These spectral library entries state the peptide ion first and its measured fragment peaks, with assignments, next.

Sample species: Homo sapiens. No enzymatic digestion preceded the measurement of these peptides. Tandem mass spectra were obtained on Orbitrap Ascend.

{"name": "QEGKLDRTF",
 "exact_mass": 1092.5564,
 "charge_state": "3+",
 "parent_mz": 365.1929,
 "peak_list": [[110.072, 40], [120.081, 306, "imm. F"], [129.066, 36], [129.102, 760], [133.032, 42], [136.076, 325], [141.103, 34], [150.059, 43], [166.086, 98, "y1"], [175.055, 230], [186.124, 266, "internal GK"], [189.034, 71], [193.065, 224], [195.076, 113], [201.124, 38], [207.045, 155], [212.103, 113], [213.088, 64], [219.081, 34], [223.072, 31], [233.060, 87], [240.099, 93, "b2-H2O"], [241.082, 105, "b2-NH3"], [255.109, 49], [255.655, 91], [267.135, 42, "y2"], [276.168, 34], [277.087, 144], [297.120, 49, "b3-H2O"], [307.163, 35], [314.147, 47], [321.113, 38], [329.140, 54], [332.653, 57], [333.155, 172], [347.149, 81], [381.711, 44, "y6-NH3++"], [385.221, 42, "internal LDR"], [391.194, 91], [400.187, 66], [406.211, 48, "y3-NH3"], [408.189, 81], [414.186, 49], [423.236, 287, "y3"], [425.218, 60, "b4-H2O"], [467.267, 36], [483.257, 32, "y8++"], [504.278, 80], [527.240, 43], [538.262, 950, "y4"], [538.773, 65], [636.303, 225], [651.346, 999, "y5"], [661.330, 63], [664.298, 221], [682.309, 34], [779.443, 132, "y6"], [800.427, 89], [836.460, 273, "y7"], [915.440, 36], [928.484, 527, "b8"], [947.494, 325, "y8-H2O"], [1027.478, 77], [1075.553, 447]]}
Estimated confidence: 99%

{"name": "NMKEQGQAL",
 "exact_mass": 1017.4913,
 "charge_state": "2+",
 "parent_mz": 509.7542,
 "peak_list": [[110.071, 65], [129.066, 83], [129.102, 318], [132.102, 350, "y1"], [136.076, 71], [153.066, 136], [157.134, 80], [170.092, 510], [186.087, 141, "internal QG"], [203.139, 721, "y2"], [213.087, 78], [215.140, 78], [218.096, 391, "a2"], [231.098, 78], [240.098, 84], [241.083, 82], [246.091, 138, "b2"], [257.125, 76, "internal GQA"], [297.120, 68], [322.187, 123], [322.689, 150], [336.145, 81, "b6-NH3++"], [351.181, 75], [357.159, 63, "b3-NH3"], [369.192, 76], [400.173, 145, "b7-NH3++"], [435.694, 98, "b8-NH3++"], [442.248, 62], [444.204, 154, "b8++"], [453.749, 78], [460.251, 63], [485.220, 84, "b4-H2O"], [486.202, 62, "b4-NH3"], [503.229, 108, "b4"], [554.259, 112], [571.284, 329], [585.355, 143], [614.262, 64, "b5-NH3"], [625.293, 72], [631.288, 303, "b5"], [642.322, 244], [644.372, 267], [670.303, 68, "b6-H2O"], [688.312, 443, "b6"], [702.326, 105], [705.335, 724], [712.309, 110], [747.379, 437], [756.391, 193, "y7-NH3"], [759.419, 82], [773.417, 999, "y7"], [782.325, 304], [788.372, 167, "a7"], [798.361, 145, "b7-H2O"], [799.345, 268, "b7-NH3"], [816.369, 992, "b7"], [869.392, 100, "b8-H2O"], [870.382, 147, "b8-NH3"], [887.404, 370, "b8"], [904.459, 79, "y8"], [914.439, 237], [999.475, 274], [1000.569, 641], [1017.480, 419]]}
Estimated confidence: 99%